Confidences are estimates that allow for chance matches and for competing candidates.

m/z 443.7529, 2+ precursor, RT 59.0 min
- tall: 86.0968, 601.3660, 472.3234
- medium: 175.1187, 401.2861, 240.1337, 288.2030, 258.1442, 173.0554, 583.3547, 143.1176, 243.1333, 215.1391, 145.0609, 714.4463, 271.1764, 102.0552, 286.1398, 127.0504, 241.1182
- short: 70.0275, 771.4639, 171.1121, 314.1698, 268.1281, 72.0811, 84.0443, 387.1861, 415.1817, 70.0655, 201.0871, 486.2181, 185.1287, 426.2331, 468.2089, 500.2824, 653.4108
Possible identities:
- N[Deamidated]GLEAIIR (0.99)
Mass error: -0.8 ppm | Share of listed intensity explained: 92% | Bonds covered: 7 of 7 | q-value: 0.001 | Observed mass: 885.491 Da | Order not shown by the fragments: none
Explained peaks: 84.0443 immonium E-H2O | 86.0968 immonium L/I | 102.0552 immonium E | 143.1176 int. GL-CO | 145.0609 a2 | 171.1121 int. GL | 173.0554 b2 | 175.1187 y1 | 185.1287 int. AI | 201.0871 int. EA | 215.1391 int. LE-CO | 243.1333 int. LE | 258.1442 a3 | 268.1281 b3-H2O | 271.1764 y2-NH3 | 286.1398 b3 | 288.2030 y2 | 314.1698 int. LEA | 387.1861 a4 | 401.2861 y3 | 415.1817 b4 | 468.2089 b5-H2O | 472.3234 y4 | 486.2181 b5 | 583.3547 y5-H2O | 601.3660 y5 | 714.4463 y6 | 771.4639 y7

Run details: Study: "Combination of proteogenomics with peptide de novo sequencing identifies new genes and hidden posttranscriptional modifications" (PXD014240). Species sampled: Sordaria macrospora. Sample conditions: strain: R19027 (wild type); genotype: wild type; genome: PRJNA391581; material: mycelium; time: 7 days; medium: BMM liquid medium; method: trypsin digestion, pH 8. Protease: trypsin.